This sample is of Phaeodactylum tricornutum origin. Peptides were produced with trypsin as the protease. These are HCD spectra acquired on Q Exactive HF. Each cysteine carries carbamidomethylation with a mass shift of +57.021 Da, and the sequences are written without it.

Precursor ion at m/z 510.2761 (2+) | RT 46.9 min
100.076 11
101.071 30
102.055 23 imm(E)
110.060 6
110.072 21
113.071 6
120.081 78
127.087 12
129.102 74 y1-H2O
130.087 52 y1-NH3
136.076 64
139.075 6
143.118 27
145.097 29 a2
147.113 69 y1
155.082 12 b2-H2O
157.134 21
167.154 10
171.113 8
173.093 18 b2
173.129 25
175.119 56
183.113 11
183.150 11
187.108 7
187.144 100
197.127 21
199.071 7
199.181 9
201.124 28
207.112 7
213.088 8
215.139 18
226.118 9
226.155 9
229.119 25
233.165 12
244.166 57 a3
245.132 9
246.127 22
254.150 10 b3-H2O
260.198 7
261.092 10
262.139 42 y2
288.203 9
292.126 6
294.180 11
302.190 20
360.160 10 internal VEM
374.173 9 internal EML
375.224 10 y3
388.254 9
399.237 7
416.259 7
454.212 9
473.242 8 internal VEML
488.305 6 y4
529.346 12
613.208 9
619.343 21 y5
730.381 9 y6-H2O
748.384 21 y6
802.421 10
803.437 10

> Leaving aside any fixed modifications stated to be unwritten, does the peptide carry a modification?
Modifications to report: none.

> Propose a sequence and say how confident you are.
  ATVEMLIDK (prob. 99%)